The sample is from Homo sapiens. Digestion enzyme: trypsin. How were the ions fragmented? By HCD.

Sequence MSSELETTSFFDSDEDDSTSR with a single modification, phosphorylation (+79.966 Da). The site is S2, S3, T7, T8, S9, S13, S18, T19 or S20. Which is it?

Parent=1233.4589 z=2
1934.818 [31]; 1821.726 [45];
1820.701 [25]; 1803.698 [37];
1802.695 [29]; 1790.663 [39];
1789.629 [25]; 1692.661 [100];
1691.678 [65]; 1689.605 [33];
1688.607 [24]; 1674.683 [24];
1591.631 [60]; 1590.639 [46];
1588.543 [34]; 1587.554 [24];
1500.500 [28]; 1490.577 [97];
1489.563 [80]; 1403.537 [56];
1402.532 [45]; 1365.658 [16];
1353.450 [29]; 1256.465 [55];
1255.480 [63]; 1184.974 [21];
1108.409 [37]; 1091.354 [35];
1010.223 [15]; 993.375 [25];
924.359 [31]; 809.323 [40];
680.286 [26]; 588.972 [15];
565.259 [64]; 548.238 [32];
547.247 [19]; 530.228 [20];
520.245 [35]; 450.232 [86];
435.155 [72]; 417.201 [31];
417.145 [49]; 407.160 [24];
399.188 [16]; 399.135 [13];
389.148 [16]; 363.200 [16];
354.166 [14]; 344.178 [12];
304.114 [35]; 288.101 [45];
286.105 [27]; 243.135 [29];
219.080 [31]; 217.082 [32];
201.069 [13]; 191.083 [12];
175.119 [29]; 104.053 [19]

S13, not S9, is consistent with y9 at 1091.354, y11 at 1353.450 and y12 at 1500.500. For y9 at 1091.354, y11 at 1353.450 and y12 at 1500.500, S13 gives a match and placement on T8 gives none. Judged by y4 at 450.232, y5 at 565.259 and y7 at 809.323, the fit is to S13 and not to S18. The peptide is MSSELETTSFFDS(+79.97)DEDDSTSR; the site is S13.

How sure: confident
Peaks accounted for:
ion	m/z
imm. M	104.053
y1	175.119
a2	191.083
b2-H2O	201.069
internal SE	217.082
b2	219.080
internal EL	243.135
internal SSE-H2O	286.105
b3-H2O	288.101
internal SSE	304.114
y3	363.200
a4	407.160
b4-H2O	417.145
internal SSEL	417.201
b4	435.155
y4	450.232
a5	520.245
b5-H2O	530.228
y5-H2O	547.247
b5	548.238
y5	565.259
y6	680.286
y7	809.323
y8	924.359
y9-H3PO4	993.375
y9	1091.354
y10-H3PO4	1108.409
y11-H3PO4	1255.480
y11	1353.450
y12-H3PO4	1402.532
y12-H3PO4 isotope	1403.537
y13-H3PO4	1489.563
y13-H3PO4 isotope	1490.577
y12	1500.500
y13	1587.554
y14-H3PO4	1590.639
y14-H3PO4 isotope	1591.631
y14	1688.607
y14 isotope	1689.605
y15-H3PO4	1691.678
y15	1789.629
b16-H3PO4	1803.698
y16-H3PO4	1820.701